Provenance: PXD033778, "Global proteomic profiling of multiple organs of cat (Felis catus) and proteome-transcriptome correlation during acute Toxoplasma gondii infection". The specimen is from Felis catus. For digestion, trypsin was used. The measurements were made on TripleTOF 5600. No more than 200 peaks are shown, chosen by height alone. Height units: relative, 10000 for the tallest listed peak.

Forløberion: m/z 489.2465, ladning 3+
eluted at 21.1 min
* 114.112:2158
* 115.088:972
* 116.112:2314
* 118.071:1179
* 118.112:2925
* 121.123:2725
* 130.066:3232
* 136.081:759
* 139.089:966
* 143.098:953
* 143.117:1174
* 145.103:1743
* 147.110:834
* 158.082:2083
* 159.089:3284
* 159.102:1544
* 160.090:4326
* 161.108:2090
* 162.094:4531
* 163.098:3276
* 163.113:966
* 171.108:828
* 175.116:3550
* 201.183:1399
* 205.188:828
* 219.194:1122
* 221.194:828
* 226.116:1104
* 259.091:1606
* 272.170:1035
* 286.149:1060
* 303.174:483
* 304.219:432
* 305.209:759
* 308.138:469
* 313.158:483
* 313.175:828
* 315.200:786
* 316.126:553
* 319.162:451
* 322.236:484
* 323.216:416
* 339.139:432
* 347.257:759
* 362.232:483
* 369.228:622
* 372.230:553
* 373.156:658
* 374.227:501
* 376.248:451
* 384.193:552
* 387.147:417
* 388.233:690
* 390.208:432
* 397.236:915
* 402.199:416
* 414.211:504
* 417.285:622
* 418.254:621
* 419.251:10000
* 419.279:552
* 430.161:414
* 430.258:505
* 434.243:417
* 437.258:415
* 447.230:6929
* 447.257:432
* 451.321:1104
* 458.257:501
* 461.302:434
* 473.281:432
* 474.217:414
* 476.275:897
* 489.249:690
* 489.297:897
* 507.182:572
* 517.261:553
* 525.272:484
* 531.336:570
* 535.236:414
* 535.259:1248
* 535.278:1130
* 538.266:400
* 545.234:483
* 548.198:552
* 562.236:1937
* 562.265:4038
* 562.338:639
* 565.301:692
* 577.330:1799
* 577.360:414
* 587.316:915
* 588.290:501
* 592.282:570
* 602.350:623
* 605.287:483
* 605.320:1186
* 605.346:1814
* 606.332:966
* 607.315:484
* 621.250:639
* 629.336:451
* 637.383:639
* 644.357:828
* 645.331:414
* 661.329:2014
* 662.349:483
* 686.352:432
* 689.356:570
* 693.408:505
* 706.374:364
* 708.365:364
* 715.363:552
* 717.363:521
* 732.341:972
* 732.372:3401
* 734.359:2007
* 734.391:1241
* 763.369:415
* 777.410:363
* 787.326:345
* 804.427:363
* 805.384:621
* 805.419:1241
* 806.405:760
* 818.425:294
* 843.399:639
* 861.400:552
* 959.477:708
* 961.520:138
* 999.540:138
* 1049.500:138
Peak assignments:
y1	175.116
y2	303.174
y3	390.208
y4	447.230
y5	562.265
y6	661.329
y7	732.372
y8	861.400
b1	419.251
b2	605.346
b3	734.391
b4	805.419
y2-NH3	286.149
y5-NH3	545.234
y8-H2O	843.399
b2-H2O	587.316
b3-NH3	717.363
a2	577.330
a3	706.374
prec+++	489.249
imm(W)	159.089
tag reporter	114.112
tag reporter	116.112
tag reporter	118.112
Peptide matches:
  [iTRAQ8plex]-NWEAVDGSQR 99%
PTMs: an iTRAQ 8-plex tag on the N-terminus | Molecular formula: C55[13C]7H96N19[15N]O21 | Theoretical neutral mass: 1464.7264 Da | Explained intensity: 37% | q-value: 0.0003 | Source protein: Insulin like growth factor 2 receptor (IGF2R, A0ABI7ZK70) | Neutral mass: 1464.718 Da | Order taken from the database: none